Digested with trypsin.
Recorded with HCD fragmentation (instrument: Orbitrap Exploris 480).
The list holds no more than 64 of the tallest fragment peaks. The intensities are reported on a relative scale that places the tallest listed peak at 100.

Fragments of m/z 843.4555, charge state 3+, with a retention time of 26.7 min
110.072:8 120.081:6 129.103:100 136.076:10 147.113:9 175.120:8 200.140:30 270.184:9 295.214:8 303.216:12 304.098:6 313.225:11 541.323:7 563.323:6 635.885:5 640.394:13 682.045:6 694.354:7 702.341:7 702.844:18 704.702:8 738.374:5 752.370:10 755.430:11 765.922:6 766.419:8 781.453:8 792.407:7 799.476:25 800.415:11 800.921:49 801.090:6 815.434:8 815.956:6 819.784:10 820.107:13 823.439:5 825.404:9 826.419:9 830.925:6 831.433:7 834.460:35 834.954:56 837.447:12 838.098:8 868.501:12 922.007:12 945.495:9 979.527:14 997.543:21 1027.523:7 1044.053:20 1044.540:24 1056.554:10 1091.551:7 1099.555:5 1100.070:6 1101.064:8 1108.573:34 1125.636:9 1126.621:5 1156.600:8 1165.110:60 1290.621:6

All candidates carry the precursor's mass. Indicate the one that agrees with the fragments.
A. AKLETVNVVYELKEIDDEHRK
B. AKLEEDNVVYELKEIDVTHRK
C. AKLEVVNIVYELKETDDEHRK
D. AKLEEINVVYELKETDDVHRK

Chosen: B (AKLEEDNVVYELKEIDVTHRK). In terms of matched b and y ions, the counts are 7 for A, 20 for B, 8 for C and 8 for D.

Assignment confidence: 0.99
Peak labels:
- 129.103: y1-H2O
- 1165.110: y19++
- 1108.573: y18++
- 200.140: b2
- 997.543: y8
- 1044.053: y17++
- 979.527: y16++
- 640.394: y5
- 837.447: prec-H2O+++
- 868.501: y7
- 303.216: y2
- 922.007: y15++
- 755.430: y6
- 313.225: b3
- 136.076: imm. Y
- 147.113: y1
- 1125.636: y9
- 766.419: b13++
- 1156.600: y19-NH3++
- 110.072: imm. H
- 295.214: b3-H2O
- 831.433: b14++ isotope
- 541.323: y4
- 830.925: b14++
- 765.922: y12++
- 563.323: y9++
- 1100.070: y18-NH3++
- 1290.621: b11
- 1099.555: y18-H2O++